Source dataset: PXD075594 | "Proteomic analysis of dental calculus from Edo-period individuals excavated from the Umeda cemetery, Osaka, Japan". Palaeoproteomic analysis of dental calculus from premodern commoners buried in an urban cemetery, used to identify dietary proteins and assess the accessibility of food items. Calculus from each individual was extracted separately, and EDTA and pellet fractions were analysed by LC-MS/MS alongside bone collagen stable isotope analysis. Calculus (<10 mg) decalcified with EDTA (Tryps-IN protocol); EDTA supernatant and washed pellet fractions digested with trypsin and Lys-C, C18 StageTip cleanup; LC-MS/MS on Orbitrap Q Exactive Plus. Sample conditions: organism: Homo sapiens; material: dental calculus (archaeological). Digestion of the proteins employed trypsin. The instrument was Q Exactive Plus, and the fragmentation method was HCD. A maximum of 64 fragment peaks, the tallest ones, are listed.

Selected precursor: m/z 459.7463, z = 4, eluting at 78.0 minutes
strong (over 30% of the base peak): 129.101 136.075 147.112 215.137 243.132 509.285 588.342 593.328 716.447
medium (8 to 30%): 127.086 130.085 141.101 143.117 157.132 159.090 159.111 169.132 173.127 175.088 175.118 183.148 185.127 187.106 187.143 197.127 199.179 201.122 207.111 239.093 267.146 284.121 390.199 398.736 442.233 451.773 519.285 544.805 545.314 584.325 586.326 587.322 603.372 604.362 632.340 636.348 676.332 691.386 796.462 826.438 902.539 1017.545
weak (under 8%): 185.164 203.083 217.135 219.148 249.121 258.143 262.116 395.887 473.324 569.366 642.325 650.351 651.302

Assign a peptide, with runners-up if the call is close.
{"LEFFNPAN(+0.98)SVKDRIGK": 0.99}

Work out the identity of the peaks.
* 129.10 = y1-H2O
* 215.14 = a2
* 243.13 = b2
* 716.45 = y6
* 509.29 = y9²⁺
* 147.11 = y1
* 588.34 = y5
* 593.33 = y11²⁺
* 130.09 = y1-NH3
* 544.81 = y10²⁺
* 390.20 = b3
* 187.11 = y2-NH3
* 451.77 = y8²⁺
* 584.33 = y11-H2O²⁺
* 284.12 = internal PAN(+0.98)
* 159.11 = y3²⁺
* 902.54 = y8
* 651.30 = b5
* 473.32 = y4
* 395.89 = y11³⁺
* 650.35 = y12²⁺

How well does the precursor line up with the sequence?
Expected m/z 459.7467; deviation -0.9 ppm.

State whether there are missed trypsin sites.
Missed cleavages: 2; C-terminal to K11 and R13.

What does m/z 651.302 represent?
For m/z 651.302, the assignment is b5: the first 5 residues (LEFFN), charge 1+.